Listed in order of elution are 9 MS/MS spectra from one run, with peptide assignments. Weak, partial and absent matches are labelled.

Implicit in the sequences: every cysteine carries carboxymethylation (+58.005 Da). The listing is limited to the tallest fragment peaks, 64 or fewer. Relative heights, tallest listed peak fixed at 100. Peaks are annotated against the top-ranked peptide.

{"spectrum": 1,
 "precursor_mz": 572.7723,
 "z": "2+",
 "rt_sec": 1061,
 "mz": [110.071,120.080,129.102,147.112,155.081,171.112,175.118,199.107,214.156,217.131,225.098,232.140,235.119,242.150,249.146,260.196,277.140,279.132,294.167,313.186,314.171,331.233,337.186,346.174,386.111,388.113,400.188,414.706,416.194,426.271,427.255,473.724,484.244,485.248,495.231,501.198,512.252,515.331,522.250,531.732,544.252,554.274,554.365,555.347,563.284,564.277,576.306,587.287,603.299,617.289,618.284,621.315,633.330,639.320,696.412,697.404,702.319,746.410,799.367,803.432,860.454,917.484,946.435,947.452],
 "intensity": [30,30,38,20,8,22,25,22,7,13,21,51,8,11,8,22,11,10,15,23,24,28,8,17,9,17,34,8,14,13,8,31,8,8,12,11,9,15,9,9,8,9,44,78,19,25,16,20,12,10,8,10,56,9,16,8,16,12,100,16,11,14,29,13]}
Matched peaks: {"175.118": "y1", "587.287": "y5", "702.319": "y6", "799.367": "y7", "400.188": "y7++", "946.435": "y8", "473.724": "y8++", "522.250": "y9++", "199.107": "b2", "346.174": "b3", "294.167": "y2-H2O", "171.112": "a2", "110.071": "H immonium", "120.080": "F immonium"}
Top candidate: TPFPDSSTHR [0.90]

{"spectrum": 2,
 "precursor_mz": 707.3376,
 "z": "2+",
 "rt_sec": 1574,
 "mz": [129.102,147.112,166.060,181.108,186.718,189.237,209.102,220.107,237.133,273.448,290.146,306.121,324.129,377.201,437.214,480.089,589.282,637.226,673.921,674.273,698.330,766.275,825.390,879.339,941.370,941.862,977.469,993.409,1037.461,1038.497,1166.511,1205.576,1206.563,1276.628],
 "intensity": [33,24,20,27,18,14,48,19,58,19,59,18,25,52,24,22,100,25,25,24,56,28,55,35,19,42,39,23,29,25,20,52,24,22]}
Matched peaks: none
Top candidate: not identified

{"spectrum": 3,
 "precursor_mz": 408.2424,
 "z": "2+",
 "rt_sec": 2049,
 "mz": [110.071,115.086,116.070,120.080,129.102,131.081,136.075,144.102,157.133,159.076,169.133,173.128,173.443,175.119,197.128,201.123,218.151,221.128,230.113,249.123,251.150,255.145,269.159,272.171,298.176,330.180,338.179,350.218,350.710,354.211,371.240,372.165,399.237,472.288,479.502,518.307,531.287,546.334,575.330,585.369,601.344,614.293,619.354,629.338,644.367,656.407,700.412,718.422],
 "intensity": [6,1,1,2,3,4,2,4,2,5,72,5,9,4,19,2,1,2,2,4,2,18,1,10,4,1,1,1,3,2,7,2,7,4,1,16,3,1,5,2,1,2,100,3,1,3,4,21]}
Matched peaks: none
Top candidate: no peptide assigned

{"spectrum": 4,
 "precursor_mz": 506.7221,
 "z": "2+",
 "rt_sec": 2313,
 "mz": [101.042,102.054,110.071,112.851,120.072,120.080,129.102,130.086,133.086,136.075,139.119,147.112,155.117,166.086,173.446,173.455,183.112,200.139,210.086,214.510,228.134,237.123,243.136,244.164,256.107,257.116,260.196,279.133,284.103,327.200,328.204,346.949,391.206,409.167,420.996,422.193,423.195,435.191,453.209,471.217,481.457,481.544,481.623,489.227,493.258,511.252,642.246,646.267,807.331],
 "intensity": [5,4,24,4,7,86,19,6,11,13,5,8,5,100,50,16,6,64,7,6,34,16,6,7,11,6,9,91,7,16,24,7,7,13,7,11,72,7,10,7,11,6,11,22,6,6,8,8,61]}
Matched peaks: none
Top candidate: no confident match

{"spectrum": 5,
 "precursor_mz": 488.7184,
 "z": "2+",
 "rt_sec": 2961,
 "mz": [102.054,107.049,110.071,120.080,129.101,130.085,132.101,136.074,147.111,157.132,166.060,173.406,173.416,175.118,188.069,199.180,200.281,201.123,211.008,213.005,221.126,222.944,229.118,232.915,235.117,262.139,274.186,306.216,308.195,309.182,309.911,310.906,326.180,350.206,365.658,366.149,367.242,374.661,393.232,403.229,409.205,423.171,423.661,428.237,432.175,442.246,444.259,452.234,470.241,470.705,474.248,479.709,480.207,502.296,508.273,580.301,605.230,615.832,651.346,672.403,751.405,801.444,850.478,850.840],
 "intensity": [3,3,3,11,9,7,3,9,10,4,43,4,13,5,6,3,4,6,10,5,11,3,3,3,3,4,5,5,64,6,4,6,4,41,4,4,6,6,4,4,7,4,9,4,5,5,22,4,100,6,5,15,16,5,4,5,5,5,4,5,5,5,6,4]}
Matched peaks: none
Top candidate: no confident match

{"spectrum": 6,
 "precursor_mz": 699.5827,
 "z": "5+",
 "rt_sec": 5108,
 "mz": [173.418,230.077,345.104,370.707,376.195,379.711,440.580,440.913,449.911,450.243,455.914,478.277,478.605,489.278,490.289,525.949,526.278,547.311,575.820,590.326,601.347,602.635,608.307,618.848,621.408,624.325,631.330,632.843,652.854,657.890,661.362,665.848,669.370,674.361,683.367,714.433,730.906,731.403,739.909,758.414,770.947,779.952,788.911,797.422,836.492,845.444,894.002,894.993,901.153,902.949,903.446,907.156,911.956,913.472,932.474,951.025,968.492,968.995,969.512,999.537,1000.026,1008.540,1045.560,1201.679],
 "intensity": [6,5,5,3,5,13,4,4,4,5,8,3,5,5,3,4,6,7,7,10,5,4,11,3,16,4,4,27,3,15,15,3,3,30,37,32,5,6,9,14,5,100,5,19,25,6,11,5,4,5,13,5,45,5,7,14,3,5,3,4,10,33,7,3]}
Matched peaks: none
Top candidate: none found

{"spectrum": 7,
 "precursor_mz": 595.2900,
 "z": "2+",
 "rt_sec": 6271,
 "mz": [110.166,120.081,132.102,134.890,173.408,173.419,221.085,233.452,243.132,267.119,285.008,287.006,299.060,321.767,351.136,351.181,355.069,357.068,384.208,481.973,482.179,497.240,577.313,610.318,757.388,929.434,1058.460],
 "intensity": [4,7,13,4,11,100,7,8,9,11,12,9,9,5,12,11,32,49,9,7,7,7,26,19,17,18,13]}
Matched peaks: none
Top candidate: none found

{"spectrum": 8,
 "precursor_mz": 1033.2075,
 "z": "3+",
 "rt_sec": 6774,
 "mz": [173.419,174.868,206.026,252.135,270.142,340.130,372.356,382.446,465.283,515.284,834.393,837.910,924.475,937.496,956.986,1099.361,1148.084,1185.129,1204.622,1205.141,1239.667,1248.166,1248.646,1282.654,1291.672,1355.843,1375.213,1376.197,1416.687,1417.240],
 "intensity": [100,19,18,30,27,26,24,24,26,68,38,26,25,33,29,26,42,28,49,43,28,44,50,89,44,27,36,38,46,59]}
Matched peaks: none
Top candidate: unknown

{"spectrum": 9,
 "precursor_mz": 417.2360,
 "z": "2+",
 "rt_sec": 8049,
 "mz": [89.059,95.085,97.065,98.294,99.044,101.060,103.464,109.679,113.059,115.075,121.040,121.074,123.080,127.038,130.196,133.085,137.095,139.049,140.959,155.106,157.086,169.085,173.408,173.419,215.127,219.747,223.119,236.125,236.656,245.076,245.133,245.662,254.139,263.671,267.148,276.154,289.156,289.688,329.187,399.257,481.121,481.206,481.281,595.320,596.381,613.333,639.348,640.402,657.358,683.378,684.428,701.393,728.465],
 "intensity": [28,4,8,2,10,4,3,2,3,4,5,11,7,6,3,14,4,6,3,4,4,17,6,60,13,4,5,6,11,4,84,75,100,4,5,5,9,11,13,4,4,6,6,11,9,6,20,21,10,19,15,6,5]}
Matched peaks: none
Top candidate: no confident match

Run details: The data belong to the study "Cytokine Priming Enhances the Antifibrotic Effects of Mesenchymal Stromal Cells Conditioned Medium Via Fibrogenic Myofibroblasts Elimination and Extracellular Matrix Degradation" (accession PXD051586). Organism(s): Homo sapiens. Conditioned medium concentrated on 3 kDa filters, protein quantified by Bradford, trypsin digestion; label-free LC-MS/MS on Ultimate 3000 HPLC with Orbitrap Fusion; Mascot search against human SwissProt. The sample: strain: adipose-derived mesenchymal stromal cells; material: conditioned medium; treatment: none (resting); extract: proteins retained on 3 kDa filter. Peptides were produced with trypsin as the protease. Instrument for these spectra: Orbitrap Fusion.